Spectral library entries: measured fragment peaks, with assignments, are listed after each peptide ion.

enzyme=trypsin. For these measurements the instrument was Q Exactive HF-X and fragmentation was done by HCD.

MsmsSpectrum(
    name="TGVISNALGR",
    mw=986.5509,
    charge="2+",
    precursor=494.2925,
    ms2={617.345: (100, "y6"), 730.430: (87, "y7"), 219.152: 54, 258.148: (51, "b3"), 742.456: 47, 120.083: 35, 703.346: 32, 159.079: (30, "b2"), 357.254: 29, 247.147: 29, 643.386: 29, 185.168: 23, 187.110: 23, 246.160: 23, 136.077: 23, 129.104: 22, 530.311: (22, "y5"), 171.115: 22, 632.334: 18, 816.429: 17, 143.120: 17, 215.142: 17, 548.325: 16, 204.137: 15, 748.409: 13, 197.131: 12, 745.420: 12, 213.127: 11, 589.304: 11, 147.115: 11, 476.217: 11, 889.526: 11, 213.162: 10, 485.276: 10, 572.350: 9, 517.305: 9, 829.499: (9, "y8"), 232.143: (9, "y2"), 887.481: 8, 175.121: (8, "y1"), 228.137: 8, 416.265: (7, "y4"), 476.136: 7, 131.083: (7, "a2"), 361.188: 6, 886.515: (6, "y9"), 776.449: 6, 196.147: 5, 157.135: 5, 345.228: (5, "y3"), 695.411: 5, 130.088: 5, 201.127: 5, 686.316: 5, 300.945: 5, 473.315: 5, 712.435: 5, 694.412: 5, 214.158: 4, 446.267: 4, 744.438: 4, 240.137: (4, "b3-H2O"), 303.206: 4, 888.467: 4}
)
How sure: 0.90